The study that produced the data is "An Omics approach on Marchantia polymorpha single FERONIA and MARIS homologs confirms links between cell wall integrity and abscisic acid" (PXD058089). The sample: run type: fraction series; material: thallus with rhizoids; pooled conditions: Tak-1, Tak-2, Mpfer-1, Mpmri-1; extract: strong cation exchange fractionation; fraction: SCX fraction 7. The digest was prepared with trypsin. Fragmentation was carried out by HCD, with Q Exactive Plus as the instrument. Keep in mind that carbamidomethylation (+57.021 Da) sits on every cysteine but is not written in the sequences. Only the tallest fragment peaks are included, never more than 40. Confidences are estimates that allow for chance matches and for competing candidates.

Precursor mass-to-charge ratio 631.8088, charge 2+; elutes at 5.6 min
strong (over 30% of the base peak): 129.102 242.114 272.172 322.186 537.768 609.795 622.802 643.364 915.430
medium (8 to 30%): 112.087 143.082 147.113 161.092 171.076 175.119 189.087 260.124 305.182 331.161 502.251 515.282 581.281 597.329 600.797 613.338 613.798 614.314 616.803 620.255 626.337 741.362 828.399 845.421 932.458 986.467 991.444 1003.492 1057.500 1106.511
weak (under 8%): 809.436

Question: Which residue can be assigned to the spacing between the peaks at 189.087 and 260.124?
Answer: Observed difference: 71.037. Matching residue: alanine (A). Residue mass: 71.037.

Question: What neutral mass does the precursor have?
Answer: The calculation (m/z − 1.00728) × 2 returns 1261.603 Da.

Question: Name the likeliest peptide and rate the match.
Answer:
1. TSAASSDSQRPR, 0.99

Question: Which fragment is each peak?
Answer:
622.80  parent-H2O^2
643.36  y5
272.17  y2
242.11  b3-H2O
915.43  y8-NH3
537.77  y10^2
260.12  b3
175.12  y1
581.28  y11^2
991.44  b10
171.08  b2-H2O
986.47  y9-NH3
331.16  b4
828.40  y7-NH3
189.09  b2
161.09  a2
932.46  y8
620.26  b7
502.25  y9^2
112.09  immonium R-NH3
741.36  y6-NH3
1057.50  y10-NH3
845.42  y7
626.34  y5-NH3
1003.49  y9
143.08  AA internal

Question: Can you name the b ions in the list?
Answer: b2, b3, b4, b7 and b10.

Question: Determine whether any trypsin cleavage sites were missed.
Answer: No site was missed.